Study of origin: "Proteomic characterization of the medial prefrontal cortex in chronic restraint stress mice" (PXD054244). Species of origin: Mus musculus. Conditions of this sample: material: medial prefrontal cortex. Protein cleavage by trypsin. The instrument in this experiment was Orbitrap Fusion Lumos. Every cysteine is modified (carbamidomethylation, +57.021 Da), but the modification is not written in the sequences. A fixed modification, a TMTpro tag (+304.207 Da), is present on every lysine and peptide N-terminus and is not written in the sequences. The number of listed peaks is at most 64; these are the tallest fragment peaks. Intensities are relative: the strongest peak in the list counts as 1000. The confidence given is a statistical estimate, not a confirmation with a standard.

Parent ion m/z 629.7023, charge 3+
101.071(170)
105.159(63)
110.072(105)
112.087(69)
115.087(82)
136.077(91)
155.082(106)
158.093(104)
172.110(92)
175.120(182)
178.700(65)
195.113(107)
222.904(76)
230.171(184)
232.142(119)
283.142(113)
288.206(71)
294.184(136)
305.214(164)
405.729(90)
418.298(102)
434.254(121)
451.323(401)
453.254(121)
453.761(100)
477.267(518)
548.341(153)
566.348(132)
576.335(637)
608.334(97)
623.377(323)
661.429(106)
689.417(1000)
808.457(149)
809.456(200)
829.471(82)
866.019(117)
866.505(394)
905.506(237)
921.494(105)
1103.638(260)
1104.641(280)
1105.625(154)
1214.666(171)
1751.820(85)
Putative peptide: GDVLPPVPGQGDK (confidence 0.99)
Theoretical neutral mass: 1886.0759 Da | Bonds covered: 8 of 12 | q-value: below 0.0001 | Protein: Roundabout homolog 2 (Robo2, Q7TPD3) | Position in protein: 955-967 | Organism: Mus musculus | Precursor neutral mass: 1886.085 Da | Stretches of unproven order: G1-D2, P5-V7, G9-Q10
Interpreted peaks:
451.323	y1
566.348	y2
623.377	y3
808.457	y5
905.506	y6
453.254	y6^2
477.267	b2
576.335	b3
689.417	b4
548.341	a3
155.082	int PG
195.113	int PP
283.142	int PGQ
294.184	int PPV
101.071	immonium Q
305.214	whole tag